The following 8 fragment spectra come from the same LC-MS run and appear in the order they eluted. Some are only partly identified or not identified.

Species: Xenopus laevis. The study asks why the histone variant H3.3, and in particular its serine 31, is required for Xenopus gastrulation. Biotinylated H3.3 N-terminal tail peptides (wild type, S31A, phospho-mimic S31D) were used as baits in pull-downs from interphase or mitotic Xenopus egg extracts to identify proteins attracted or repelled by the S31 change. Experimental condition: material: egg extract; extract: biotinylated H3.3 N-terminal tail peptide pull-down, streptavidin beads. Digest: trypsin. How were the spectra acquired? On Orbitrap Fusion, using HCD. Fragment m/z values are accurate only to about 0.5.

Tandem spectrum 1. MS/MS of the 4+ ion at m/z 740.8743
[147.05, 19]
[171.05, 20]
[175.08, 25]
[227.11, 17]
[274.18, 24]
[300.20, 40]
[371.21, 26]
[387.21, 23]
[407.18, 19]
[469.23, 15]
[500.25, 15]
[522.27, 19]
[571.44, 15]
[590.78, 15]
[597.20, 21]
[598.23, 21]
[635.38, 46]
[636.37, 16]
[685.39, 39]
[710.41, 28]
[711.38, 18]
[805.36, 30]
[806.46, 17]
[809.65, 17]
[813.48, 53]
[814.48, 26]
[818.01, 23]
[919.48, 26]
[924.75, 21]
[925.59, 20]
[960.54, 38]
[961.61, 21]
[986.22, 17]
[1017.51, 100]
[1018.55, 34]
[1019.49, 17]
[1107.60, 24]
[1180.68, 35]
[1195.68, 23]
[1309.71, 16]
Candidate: KIEPELESDATITSHDSSTNGLIDFIK (prob. 99%)
Elemental formula: C128H206N32O48; Matched intensity: 45%; Bond coverage: 14 of 26; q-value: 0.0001; Order not fixed by the main ion series: K1-E3, P4-E5, E7-S8, A10-I12, T13-H15, D16-S17, S18-T19, G21-L22, F25-I26
Fragment assignments:
[147.05, 19] [y1]
[171.05, 20] [unknown]
[175.08, 25] [unknown]
[227.11, 17] [unknown]
[274.18, 24] [unknown]
[300.20, 40] [unknown]
[371.21, 26] [b3]
[387.21, 23] [unknown]
[407.18, 19] [y3]
[469.23, 15] [unknown]
[500.25, 15] [unknown]
[522.27, 19] [y4]
[571.44, 15] [unknown]
[590.78, 15] [unknown]
[597.20, 21] [b5]
[598.23, 21] [unknown]
[635.38, 46] [y5]
[636.37, 16] [y5 isotope]
[685.39, 39] [unknown]
[710.41, 28] [b6]
[711.38, 18] [unknown]
[805.36, 30] [y7]
[806.46, 17] [y7 isotope]
[809.65, 17] [unknown]
[813.48, 53] [unknown]
[814.48, 26] [unknown]
[818.01, 23] [y15++]
[919.48, 26] [y8]
[924.75, 21] [unknown]
[925.59, 20] [unknown]
[960.54, 38] [y18++]
[961.61, 21] [unknown]
[986.22, 17] [unknown]
[1017.51, 100] [y19++]
[1018.55, 34] [unknown]
[1019.49, 17] [unknown]
[1107.60, 24] [y10]
[1180.68, 35] [unknown]
[1195.68, 23] [unknown]
[1309.71, 16] [y12]

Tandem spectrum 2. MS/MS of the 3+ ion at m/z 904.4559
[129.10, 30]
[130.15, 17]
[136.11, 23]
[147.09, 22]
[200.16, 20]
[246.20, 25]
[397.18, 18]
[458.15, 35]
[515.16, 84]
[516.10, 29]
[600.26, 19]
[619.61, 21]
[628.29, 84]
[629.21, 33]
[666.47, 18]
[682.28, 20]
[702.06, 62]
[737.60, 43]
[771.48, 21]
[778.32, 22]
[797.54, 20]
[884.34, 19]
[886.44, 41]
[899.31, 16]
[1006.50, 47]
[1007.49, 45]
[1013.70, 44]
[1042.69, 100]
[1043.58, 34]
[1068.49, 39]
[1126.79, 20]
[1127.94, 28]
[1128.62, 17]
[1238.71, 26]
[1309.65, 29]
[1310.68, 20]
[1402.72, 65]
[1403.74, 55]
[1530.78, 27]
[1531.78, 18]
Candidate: (+42.01)-MFHGIPASANIGAPGNKPELYEEVK (prob. 90%)
Elemental formula: C122H187N31O37S; Matched intensity: 73%; Bond coverage: 10 of 24; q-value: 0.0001; Order not fixed by the main ion series: M1-H3, P6-N10, P14-K17, P18-E23
Fragment assignments:
[129.10, 30] [y1-H2O]
[130.15, 17] [unknown]
[136.11, 23] [immonium Y]
[147.09, 22] [y1]
[200.16, 20] [unknown]
[246.20, 25] [y2]
[397.18, 18] [unknown]
[458.15, 35] [b3]
[515.16, 84] [b4]
[516.10, 29] [b4 isotope]
[600.26, 19] [a5]
[619.61, 21] [b12++]
[628.29, 84] [b5]
[629.21, 33] [b5 isotope]
[666.47, 18] [unknown]
[682.28, 20] [unknown]
[702.06, 62] [y12++]
[737.60, 43] [y13++]
[771.48, 21] [unknown]
[778.32, 22] [b7-H2O]
[797.54, 20] [unknown]
[884.34, 19] [unknown]
[886.44, 41] [unknown]
[899.31, 16] [unknown]
[1006.50, 47] [y8]
[1007.49, 45] [unknown]
[1013.70, 44] [unknown]
[1042.69, 100] [y20++]
[1043.58, 34] [unknown]
[1068.49, 39] [b10]
[1126.79, 20] [unknown]
[1127.94, 28] [y22++]
[1128.62, 17] [unknown]
[1238.71, 26] [b12]
[1309.65, 29] [b13]
[1310.68, 20] [b13 isotope]
[1402.72, 65] [y12]
[1403.74, 55] [y12 isotope]
[1530.78, 27] [y14]
[1531.78, 18] [y14 isotope]

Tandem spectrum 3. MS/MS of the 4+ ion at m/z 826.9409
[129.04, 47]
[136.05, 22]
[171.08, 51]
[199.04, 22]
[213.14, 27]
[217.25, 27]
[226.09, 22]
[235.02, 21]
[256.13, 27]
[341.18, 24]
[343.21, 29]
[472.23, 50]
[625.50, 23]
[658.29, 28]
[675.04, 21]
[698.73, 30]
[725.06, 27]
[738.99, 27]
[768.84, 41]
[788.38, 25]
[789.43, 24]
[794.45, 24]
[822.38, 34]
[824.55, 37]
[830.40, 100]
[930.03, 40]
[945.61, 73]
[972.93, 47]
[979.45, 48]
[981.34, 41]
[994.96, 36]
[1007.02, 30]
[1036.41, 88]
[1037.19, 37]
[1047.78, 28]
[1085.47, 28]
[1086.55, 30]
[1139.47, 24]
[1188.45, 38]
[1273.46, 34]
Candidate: VVGIEHINHLVHDAIQNVKQDDPTLLSSGR (prob. 90%)
Elemental formula: C143H234N44O46; Matched intensity: 46%; Bond coverage: 8 of 29; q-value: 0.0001; Order not fixed by the main ion series: I4-V11, D13-I15, Q16-V18, Q20-D22, P23-R30
Fragment assignments:
[129.04, 47] [unknown]
[136.05, 22] [unknown]
[171.08, 51] [a2]
[199.04, 22] [b2]
[213.14, 27] [unknown]
[217.25, 27] [unknown]
[226.09, 22] [unknown]
[235.02, 21] [unknown]
[256.13, 27] [b3]
[341.18, 24] [a4]
[343.21, 29] [unknown]
[472.23, 50] [unknown]
[625.50, 23] [unknown]
[658.29, 28] [unknown]
[675.04, 21] [b12++]
[698.73, 30] [y19+++]
[725.06, 27] [unknown]
[738.99, 27] [unknown]
[768.84, 41] [unknown]
[788.38, 25] [unknown]
[789.43, 24] [unknown]
[794.45, 24] [unknown]
[822.38, 34] [parent-H2O++++]
[824.55, 37] [b15++]
[830.40, 100] [y8]
[930.03, 40] [unknown]
[945.61, 73] [b17++ or y9]
[972.93, 47] [unknown]
[979.45, 48] [y18++ or y26+++]
[981.34, 41] [unknown]
[994.96, 36] [b18++]
[1007.02, 30] [unknown]
[1036.41, 88] [y28+++]
[1037.19, 37] [unknown]
[1047.78, 28] [y19++]
[1085.47, 28] [unknown]
[1086.55, 30] [unknown]
[1139.47, 24] [unknown]
[1188.45, 38] [y11]
[1273.46, 34] [unknown]

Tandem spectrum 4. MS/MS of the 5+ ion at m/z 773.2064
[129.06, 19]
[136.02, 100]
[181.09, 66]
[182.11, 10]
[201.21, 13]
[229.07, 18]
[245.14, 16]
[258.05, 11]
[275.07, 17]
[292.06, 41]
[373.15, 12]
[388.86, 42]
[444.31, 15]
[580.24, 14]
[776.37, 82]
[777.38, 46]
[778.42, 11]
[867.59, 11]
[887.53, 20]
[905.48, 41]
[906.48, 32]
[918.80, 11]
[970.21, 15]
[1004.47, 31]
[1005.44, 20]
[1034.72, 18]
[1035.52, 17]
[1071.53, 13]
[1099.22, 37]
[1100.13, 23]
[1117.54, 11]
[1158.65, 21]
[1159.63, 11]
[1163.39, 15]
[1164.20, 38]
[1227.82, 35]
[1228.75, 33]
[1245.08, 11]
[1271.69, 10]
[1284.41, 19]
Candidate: YQPFKPLSNGGIIILRDTSEEEEQLVEPVAAHGPK (prob. 90%)
Elemental formula: C173H273N45O55; Matched intensity: 51%; Bond coverage: 8 of 34; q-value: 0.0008; Order not fixed by the main ion series: Y1-Q2, P3-P6, L7-E22, E23-Q24, P28-V29, A30-K35
Fragment assignments:
[129.06, 19] [y1-H2O]
[136.02, 100] [immonium Y]
[181.09, 66] [unknown]
[182.11, 10] [unknown]
[201.21, 13] [unknown]
[229.07, 18] [unknown]
[245.14, 16] [unknown]
[258.05, 11] [unknown]
[275.07, 17] [b2-NH3]
[292.06, 41] [b2]
[373.15, 12] [unknown]
[388.86, 42] [y8++]
[444.31, 15] [unknown]
[580.24, 14] [y6]
[776.37, 82] [y8]
[777.38, 46] [y8 isotope]
[778.42, 11] [unknown]
[867.59, 11] [unknown]
[887.53, 20] [unknown]
[905.48, 41] [y9]
[906.48, 32] [unknown]
[918.80, 11] [unknown]
[970.21, 15] [unknown]
[1004.47, 31] [y10]
[1005.44, 20] [y10 isotope]
[1034.72, 18] [y29+++]
[1035.52, 17] [unknown]
[1071.53, 13] [unknown]
[1099.22, 37] [unknown]
[1100.13, 23] [unknown]
[1117.54, 11] [y11]
[1158.65, 21] [y21-H2O++ or y32+++]
[1159.63, 11] [unknown]
[1163.39, 15] [unknown]
[1164.20, 38] [unknown]
[1227.82, 35] [unknown]
[1228.75, 33] [unknown]
[1245.08, 11] [b22++]
[1271.69, 10] [y23-H2O++]
[1284.41, 19] [unknown]

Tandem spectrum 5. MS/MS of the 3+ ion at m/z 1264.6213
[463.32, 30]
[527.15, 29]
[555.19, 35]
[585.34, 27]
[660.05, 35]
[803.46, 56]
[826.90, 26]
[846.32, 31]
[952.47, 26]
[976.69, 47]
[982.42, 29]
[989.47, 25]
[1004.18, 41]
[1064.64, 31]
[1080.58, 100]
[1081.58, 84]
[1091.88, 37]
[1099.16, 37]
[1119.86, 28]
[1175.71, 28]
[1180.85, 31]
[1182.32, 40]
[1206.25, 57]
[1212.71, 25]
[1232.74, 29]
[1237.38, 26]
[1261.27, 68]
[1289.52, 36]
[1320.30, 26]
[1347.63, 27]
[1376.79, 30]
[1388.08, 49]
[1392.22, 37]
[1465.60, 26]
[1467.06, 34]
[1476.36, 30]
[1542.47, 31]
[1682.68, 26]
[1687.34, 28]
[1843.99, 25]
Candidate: IRVGEPGQAGDPGMVSAYGPGLEGGTTGSAAEFIVNTTK (prob. 60%); or something else (prob. 40%)
Fragment assignments:
[463.32, 30] [y4]
[527.15, 29] [unknown]
[555.19, 35] [b5]
[585.34, 27] [unknown]
[660.05, 35] [unknown]
[803.46, 56] [unknown]
[826.90, 26] [unknown]
[846.32, 31] [unknown]
[952.47, 26] [unknown]
[976.69, 47] [unknown]
[982.42, 29] [unknown]
[989.47, 25] [unknown]
[1004.18, 41] [y21++]
[1064.64, 31] [unknown]
[1080.58, 100] [b11]
[1081.58, 84] [b11 isotope]
[1091.88, 37] [unknown]
[1099.16, 37] [unknown]
[1119.86, 28] [b23++]
[1175.71, 28] [unknown]
[1180.85, 31] [y11]
[1182.32, 40] [unknown]
[1206.25, 57] [unknown]
[1212.71, 25] [unknown]
[1232.74, 29] [unknown]
[1237.38, 26] [unknown]
[1261.27, 68] [unknown]
[1289.52, 36] [unknown]
[1320.30, 26] [unknown]
[1347.63, 27] [b14-H2O or y28-H2O++]
[1376.79, 30] [b30-H2O++]
[1388.08, 49] [unknown]
[1392.22, 37] [unknown]
[1465.60, 26] [unknown]
[1467.06, 34] [unknown]
[1476.36, 30] [unknown]
[1542.47, 31] [y32++]
[1682.68, 26] [y17]
[1687.34, 28] [unknown]
[1843.99, 25] [unknown]

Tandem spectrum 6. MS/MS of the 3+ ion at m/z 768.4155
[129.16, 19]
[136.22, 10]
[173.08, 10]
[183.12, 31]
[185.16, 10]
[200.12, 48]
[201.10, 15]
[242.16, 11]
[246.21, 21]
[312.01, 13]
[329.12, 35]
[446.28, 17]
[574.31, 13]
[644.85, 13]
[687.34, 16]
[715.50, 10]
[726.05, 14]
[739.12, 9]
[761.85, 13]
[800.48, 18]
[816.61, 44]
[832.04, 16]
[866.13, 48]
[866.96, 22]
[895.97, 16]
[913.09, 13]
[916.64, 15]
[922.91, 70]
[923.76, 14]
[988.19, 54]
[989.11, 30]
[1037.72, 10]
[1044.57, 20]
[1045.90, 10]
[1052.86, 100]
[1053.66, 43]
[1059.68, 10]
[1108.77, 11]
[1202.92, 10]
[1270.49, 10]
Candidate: AQEMLVSDRSASIDILQSIVK (prob. 99%)
Elemental formula: C98H171N27O34S; Matched intensity: 61%; Bond coverage: 11 of 20; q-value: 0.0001; Order not fixed by the main ion series: A1-Q2, S7-D8, R9-D14, S18-I19, V20-K21
Fragment assignments:
[129.16, 19] [y1-H2O]
[136.22, 10] [unknown]
[173.08, 10] [unknown]
[183.12, 31] [b2-NH3]
[185.16, 10] [unknown]
[200.12, 48] [b2]
[201.10, 15] [unknown]
[242.16, 11] [unknown]
[246.21, 21] [y2]
[312.01, 13] [b3-NH3]
[329.12, 35] [b3]
[446.28, 17] [y4]
[574.31, 13] [y5]
[644.85, 13] [unknown]
[687.34, 16] [y6]
[715.50, 10] [y13++]
[726.05, 14] [unknown]
[739.12, 9] [unknown]
[761.85, 13] [unknown]
[800.48, 18] [y7]
[816.61, 44] [y15++]
[832.04, 16] [unknown]
[866.13, 48] [y16++]
[866.96, 22] [unknown]
[895.97, 16] [unknown]
[913.09, 13] [unknown]
[916.64, 15] [unknown]
[922.91, 70] [y17++]
[923.76, 14] [unknown]
[988.19, 54] [y18++]
[989.11, 30] [unknown]
[1037.72, 10] [unknown]
[1044.57, 20] [unknown]
[1045.90, 10] [unknown]
[1052.86, 100] [y19++]
[1053.66, 43] [unknown]
[1059.68, 10] [unknown]
[1108.77, 11] [unknown]
[1202.92, 10] [unknown]
[1270.49, 10] [unknown]

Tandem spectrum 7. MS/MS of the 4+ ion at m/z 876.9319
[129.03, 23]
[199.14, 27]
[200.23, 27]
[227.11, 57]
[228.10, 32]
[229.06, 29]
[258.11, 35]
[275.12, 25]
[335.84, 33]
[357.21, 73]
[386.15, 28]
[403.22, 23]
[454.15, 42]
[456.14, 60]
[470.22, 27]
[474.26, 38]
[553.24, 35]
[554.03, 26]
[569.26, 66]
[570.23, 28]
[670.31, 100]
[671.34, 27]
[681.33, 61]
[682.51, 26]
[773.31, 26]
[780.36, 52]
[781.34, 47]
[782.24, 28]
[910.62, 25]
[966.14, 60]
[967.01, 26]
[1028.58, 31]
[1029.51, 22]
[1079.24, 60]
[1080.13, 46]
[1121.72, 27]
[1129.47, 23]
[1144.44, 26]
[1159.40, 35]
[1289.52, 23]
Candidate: VEQVLPVEQVQVPEPESSELEMDDQPVAQQK (prob. 90%)
Elemental formula: C150H242N38O56S; Matched intensity: 54%; Bond coverage: 11 of 30; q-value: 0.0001; Order not fixed by the main ion series: V1-Q3, P6-V12, P13-E14, P15-E21, D23-Q25, P26-V27, Q30-K31
Fragment assignments:
[129.03, 23] [y1-H2O]
[199.14, 27] [unknown]
[200.23, 27] [unknown]
[227.11, 57] [unknown]
[228.10, 32] [unknown]
[229.06, 29] [unknown]
[258.11, 35] [y2-NH3]
[275.12, 25] [y2]
[335.84, 33] [y6++]
[357.21, 73] [b3]
[386.15, 28] [y3-NH3]
[403.22, 23] [y3]
[454.15, 42] [unknown]
[456.14, 60] [b4]
[470.22, 27] [unknown]
[474.26, 38] [y4]
[553.24, 35] [unknown]
[554.03, 26] [unknown]
[569.26, 66] [b5]
[570.23, 28] [b5 isotope]
[670.31, 100] [y6]
[671.34, 27] [y6 isotope]
[681.33, 61] [unknown]
[682.51, 26] [unknown]
[773.31, 26] [unknown]
[780.36, 52] [y7-H2O]
[781.34, 47] [unknown]
[782.24, 28] [unknown]
[910.62, 25] [unknown]
[966.14, 60] [y17++]
[967.01, 26] [unknown]
[1028.58, 31] [y9]
[1029.51, 22] [y9 isotope]
[1079.24, 60] [y19++]
[1080.13, 46] [unknown]
[1121.72, 27] [unknown]
[1129.47, 23] [unknown]
[1144.44, 26] [unknown]
[1159.40, 35] [y10]
[1289.52, 23] [unknown]

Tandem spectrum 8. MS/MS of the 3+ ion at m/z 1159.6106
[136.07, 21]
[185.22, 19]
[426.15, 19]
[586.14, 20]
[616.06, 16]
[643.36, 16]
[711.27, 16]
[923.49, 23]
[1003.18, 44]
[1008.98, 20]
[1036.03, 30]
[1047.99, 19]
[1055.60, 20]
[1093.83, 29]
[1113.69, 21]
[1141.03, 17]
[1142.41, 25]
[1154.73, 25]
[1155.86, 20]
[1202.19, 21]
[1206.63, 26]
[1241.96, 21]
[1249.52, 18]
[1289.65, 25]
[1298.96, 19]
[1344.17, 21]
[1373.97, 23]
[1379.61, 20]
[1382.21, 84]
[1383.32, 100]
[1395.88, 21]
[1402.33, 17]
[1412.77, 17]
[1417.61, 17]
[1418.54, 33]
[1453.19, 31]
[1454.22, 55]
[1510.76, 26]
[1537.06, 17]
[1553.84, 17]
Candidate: SGVQSIAAPSGSAADKVVIDACNELGIVLAHTNLR (prob. 60%); or something else (prob. 40%)
Fragment assignments:
[136.07, 21] [unknown]
[185.22, 19] [unknown]
[426.15, 19] [unknown]
[586.14, 20] [unknown]
[616.06, 16] [unknown]
[643.36, 16] [b7]
[711.27, 16] [y6]
[923.49, 23] [y8]
[1003.18, 44] [unknown]
[1008.98, 20] [unknown]
[1036.03, 30] [y31+++]
[1047.99, 19] [unknown]
[1055.60, 20] [unknown]
[1093.83, 29] [y10]
[1113.69, 21] [b13]
[1141.03, 17] [unknown]
[1142.41, 25] [unknown]
[1154.73, 25] [unknown]
[1155.86, 20] [unknown]
[1202.19, 21] [unknown]
[1206.63, 26] [y11]
[1241.96, 21] [unknown]
[1249.52, 18] [unknown]
[1289.65, 25] [unknown]
[1298.96, 19] [unknown]
[1344.17, 21] [unknown]
[1373.97, 23] [unknown]
[1379.61, 20] [unknown]
[1382.21, 84] [y27++]
[1383.32, 100] [b29++]
[1395.88, 21] [unknown]
[1402.33, 17] [unknown]
[1412.77, 17] [unknown]
[1417.61, 17] [y28++]
[1418.54, 33] [unknown]
[1453.19, 31] [y29++]
[1454.22, 55] [unknown]
[1510.76, 26] [unknown]
[1537.06, 17] [unknown]
[1553.84, 17] [unknown]